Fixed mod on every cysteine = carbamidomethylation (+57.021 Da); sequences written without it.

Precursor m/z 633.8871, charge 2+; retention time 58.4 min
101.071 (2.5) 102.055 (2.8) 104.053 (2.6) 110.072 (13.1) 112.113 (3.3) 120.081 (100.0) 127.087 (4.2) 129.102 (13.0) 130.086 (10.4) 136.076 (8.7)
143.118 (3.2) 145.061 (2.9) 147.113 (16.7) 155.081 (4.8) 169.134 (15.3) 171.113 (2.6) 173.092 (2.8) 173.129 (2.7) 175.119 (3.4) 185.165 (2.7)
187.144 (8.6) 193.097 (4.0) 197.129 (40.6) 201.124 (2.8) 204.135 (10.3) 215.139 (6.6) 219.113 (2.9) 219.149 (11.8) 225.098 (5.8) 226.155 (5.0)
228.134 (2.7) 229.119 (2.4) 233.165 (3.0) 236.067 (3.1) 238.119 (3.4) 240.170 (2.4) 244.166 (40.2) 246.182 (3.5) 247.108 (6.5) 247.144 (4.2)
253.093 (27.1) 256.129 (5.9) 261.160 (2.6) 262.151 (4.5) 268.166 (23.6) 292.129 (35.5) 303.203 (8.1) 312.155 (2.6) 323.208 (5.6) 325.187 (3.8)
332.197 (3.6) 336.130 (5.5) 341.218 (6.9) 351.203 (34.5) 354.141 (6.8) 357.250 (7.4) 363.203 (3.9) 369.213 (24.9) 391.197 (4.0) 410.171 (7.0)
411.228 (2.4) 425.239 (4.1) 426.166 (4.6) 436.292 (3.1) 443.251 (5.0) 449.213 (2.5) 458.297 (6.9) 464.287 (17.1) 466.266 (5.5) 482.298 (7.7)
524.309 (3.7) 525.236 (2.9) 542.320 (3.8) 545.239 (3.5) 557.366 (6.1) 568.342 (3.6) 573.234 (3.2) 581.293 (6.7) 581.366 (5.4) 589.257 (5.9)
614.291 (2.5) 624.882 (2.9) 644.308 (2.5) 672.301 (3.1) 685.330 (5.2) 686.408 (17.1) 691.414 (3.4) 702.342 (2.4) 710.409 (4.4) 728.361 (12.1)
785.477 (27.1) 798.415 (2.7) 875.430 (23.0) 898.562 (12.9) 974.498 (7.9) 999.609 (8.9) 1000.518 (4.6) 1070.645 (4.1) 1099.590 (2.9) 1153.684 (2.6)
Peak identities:
ion	m/z
y(1)+ +K	147.113
y(2)+ +P	244.166
y(3)+ +L	357.250
y(4)+ +T	458.297
y(5)+ +V	557.366
y(6)+ +E	686.408
y(7)+ +V	785.477
y(8)+ +L	898.562
y(9)+ +T	999.609
y(10)+ +A	1070.645
b(2)+ +[+26.0157]-LG	197.129
b(3)+ +A	268.166
b(4)+ +T	369.213
b(5)+ +L	482.298
b(6)+ +V	581.366
b(7)+ +E	710.409
y(1)-H2O+	129.102
y(1)-NH3+	130.086
y(2)-H2O+	226.155
b(4)-H2O+	351.203
b(5)-H2O+	464.287
a(1)+	112.113
a(2)+	169.134
a(3)+	240.170
a(4)+	341.218
precursor-H2O++	624.882
int. TLVE	443.251
immonium E	102.055
Potential peptides:
- [+26.0157]-LGATLVEVTLPK: 85%
Calculated monoisotopic mass: 1265.7595 Da
Mass error: +0.1 ppm
Intensity explained: 43%
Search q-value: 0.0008
From protein: Glutamyl-tRNA(Gln) amidotransferase subunit A (gatA, Q0KFF8)
Organism: Cupriavidus necator
Precursor neutral mass: 1265.760 Da

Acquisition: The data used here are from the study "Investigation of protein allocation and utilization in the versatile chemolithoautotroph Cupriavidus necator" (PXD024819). The sample is from Cupriavidus necator H16. Experimental condition: strain: H16 (DSM 428); genome: GCA_000009285.2; material: whole cells; setting: chemostat steady state; medium: minimal medium, ammonium limitation (fructose carbon source); dilution rate: 0.20 per hour. Proteolysis: trypsin. Instrument used: Q Exactive HF. Fragmentation used: HCD.